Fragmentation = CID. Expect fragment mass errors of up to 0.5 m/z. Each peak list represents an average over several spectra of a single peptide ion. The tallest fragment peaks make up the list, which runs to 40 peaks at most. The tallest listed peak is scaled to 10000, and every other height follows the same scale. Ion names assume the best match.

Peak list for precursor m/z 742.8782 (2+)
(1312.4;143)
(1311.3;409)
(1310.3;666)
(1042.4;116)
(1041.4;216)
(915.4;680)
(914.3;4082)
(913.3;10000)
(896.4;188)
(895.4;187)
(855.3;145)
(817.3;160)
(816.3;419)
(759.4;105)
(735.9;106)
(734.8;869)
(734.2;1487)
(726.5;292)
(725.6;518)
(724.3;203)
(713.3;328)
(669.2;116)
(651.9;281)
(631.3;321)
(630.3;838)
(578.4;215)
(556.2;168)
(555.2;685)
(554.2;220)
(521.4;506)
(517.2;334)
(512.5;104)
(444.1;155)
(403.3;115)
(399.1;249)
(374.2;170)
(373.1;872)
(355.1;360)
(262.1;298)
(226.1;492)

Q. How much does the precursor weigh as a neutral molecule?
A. 1483.742 Da, from (m/z − 1.00728) × 2.

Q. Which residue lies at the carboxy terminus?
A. Residue: arginine (R).

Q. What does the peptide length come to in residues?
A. Length: 13 residues.

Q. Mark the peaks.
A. 913.3: y8, 914.3: y8+i, 734.8: precursor-NH3^2, 630.3: y5, 555.2: b5-NH3, 1310.3: b12, 521.4: y9^2, 816.3: y7, 1311.3: b12+i, 517.2: y4, 631.3: y5+i, 651.9: y11^2, 554.2: b5-H2O, 1041.4: y9, 578.4: y10^2, 895.4: y8-H2O, 556.2: b5-NH3+i, 817.3: y7+i, 444.1: b4, 855.3: b8, 669.2: b6, 1042.4: y9+i

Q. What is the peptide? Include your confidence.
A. Q(pyro)AFNKPGELNIDR
Posterior probability: 0.99

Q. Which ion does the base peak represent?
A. Assignment for m/z 913.3: y8, i.e. the last 8 residues (PGELNIDR), charge 1+.

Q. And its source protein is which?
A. DNA topoisomerase 1 (topA, P06612), residues 149 to 161.

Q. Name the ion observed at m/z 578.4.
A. The peak at m/z 578.4 comes from y10^2, that is, the last 10 residues (NKPGELNIDR), charge 2+.